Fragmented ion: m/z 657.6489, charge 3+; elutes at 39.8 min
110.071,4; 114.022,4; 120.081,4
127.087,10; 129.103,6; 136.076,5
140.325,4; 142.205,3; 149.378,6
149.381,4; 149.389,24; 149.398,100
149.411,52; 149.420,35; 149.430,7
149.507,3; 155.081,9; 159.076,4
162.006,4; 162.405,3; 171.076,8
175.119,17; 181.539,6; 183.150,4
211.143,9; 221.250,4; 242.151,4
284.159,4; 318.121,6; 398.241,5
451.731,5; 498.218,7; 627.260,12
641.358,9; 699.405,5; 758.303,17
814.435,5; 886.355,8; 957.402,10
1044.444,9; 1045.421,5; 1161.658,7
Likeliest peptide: IQKLESDISAQMEYC(cam)R (high, 99%)
Modifications: carbamidomethylation on C15
Formula: C82H135N23O29S2
Monoisotopic mass: 1969.9237 Da
Backbone bonds with an ion: 10 of 15
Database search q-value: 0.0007
From protein: Fibrinogen beta chain (Fgb, Q8K0E8)
Position in protein: 199-214
Species: Mus musculus
Observed mass: 1969.925 Da
Stretches of unproven order: I1-Q2, K3-S6, Y14-C15
Identified fragments:
imm. Y	136.076
y1	175.119
b2	242.151
y2-NH3	318.121
y3	498.218
y4	627.260
b6	699.405
y5	758.303
b7	814.435
y6	886.355
y7	957.402
y8	1044.444

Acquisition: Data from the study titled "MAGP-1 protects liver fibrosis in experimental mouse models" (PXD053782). This one is from Mus musculus. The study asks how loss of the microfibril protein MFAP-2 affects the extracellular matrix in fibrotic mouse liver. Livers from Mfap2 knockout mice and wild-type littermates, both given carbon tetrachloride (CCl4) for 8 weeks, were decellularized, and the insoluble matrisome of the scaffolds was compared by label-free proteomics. Recorded for this sample: material: liver extracellular matrix scaffold; genotype: wild type (Mfap2+/+ littermate); treatment: carbon tetrachloride (CCl4) injection; time: 8 weeks of CCl4; extract: decellularized insoluble matrix, in-solution digest. For digestion, trypsin was used. Instrument used: LTQ Orbitrap Elite. Fragmentation used: HCD.